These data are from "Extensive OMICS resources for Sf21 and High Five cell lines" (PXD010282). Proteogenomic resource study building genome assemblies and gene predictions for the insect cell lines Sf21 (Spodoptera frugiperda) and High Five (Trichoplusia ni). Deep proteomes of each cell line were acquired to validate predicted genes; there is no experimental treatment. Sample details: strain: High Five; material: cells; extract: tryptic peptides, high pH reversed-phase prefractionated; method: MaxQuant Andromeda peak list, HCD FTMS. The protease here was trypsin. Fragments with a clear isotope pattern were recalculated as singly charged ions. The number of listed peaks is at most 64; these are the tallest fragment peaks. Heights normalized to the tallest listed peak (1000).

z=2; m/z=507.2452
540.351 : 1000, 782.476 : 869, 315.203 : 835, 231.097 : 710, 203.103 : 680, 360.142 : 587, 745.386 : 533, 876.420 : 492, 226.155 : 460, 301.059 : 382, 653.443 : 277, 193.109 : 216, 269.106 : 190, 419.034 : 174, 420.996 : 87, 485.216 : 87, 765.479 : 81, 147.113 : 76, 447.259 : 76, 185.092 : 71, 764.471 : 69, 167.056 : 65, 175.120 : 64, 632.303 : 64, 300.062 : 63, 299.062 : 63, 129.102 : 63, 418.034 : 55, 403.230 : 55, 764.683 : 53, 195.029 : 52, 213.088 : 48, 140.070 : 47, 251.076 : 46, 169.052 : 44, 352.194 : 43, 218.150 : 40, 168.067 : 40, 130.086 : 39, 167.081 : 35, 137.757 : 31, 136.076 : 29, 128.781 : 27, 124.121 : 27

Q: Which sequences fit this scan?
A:
1) HMINDVER (prob. 98%)

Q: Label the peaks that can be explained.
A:
175.120	y1
269.106	b2
403.230	y3
632.303	y5
745.386	y6
876.420	y7